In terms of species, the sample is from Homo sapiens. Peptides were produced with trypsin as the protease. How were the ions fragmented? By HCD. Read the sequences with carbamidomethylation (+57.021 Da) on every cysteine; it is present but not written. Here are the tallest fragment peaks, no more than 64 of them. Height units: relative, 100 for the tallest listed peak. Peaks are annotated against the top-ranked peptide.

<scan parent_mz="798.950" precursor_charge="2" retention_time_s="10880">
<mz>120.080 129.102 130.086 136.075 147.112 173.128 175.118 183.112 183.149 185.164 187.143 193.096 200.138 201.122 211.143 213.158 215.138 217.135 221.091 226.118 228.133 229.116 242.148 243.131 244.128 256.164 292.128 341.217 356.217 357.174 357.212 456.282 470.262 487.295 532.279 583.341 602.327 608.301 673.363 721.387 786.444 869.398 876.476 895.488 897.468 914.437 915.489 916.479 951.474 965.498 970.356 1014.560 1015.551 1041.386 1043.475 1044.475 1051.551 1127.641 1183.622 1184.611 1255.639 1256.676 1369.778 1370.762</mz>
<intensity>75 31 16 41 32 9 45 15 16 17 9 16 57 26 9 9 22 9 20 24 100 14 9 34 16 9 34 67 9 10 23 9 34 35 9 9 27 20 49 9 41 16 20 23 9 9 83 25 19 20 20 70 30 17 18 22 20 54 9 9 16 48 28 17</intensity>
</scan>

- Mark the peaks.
  175.12 [y1 +R] | 487.30 [y4 +QAL] | 602.33 [y5 +D] | 673.36 [y6 +A] | 786.44 [y7 +L] | 915.49 [y8 +E] | 1014.56 [y9 +V] | 1127.64 [y10 +L] | 1256.68 [y11 +E] | 1369.78 [y12 +L] | 228.13 [b2 +NL] | 341.22 [b3 +L] | 470.26 [b4 +E] | 583.34 [b5 +L] | 897.47 [y8-H2O] | 200.14 [a2] | 185.16 [internal LV-CO] | 201.12 [internal VE-CO] | 213.16 [internal LV] | 215.14 [internal LE-CO] | 229.12 [internal VE] | 243.13 [internal LE] | 356.22 [internal LLE]

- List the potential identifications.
  NLLELVELADQALR - 99%

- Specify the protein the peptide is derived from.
  Rotatin (RTTN, Q86VV8), residues 567 to 580.

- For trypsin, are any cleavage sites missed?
  None present.

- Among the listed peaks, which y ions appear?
  y1, y4, y5, y6, y7, y8, y9, y10, y11 and y12.

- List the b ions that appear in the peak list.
  b2, b3, b4 and b5.